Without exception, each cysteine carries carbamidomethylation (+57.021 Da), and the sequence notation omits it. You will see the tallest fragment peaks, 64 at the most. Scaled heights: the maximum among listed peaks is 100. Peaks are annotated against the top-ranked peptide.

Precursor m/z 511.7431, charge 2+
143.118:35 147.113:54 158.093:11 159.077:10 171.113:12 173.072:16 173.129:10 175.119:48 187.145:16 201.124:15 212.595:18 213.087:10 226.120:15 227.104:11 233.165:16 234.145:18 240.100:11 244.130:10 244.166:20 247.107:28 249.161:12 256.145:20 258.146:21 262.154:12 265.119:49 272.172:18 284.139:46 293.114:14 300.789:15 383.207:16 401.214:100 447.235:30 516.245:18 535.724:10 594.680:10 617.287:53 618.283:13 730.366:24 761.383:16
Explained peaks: y1 175.119; y3 401.214; y4 516.245; y5 617.287; y6 730.366; b2 293.114; y1-NH3 158.093; y3-H2O 383.207; a2 265.119
Candidates:
* EYITDPER (0.99)
Cleavages seen: 5 of 7
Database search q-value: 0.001
Observed mass: 1021.472 Da
Order not shown by the fragments: E1-Y2, P6-E7

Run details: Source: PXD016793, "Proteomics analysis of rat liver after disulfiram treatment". organism=Rattus norvegicus. Sample conditions: strain: Sprague-Dawley; material: liver; treatment: none (standard diet alone); dose: 0 mg/kg body weight; medium: standard diet; time: 12 weeks. Protease used: trypsin. Acquisition details: instrument Q Exactive, fragmentation HCD.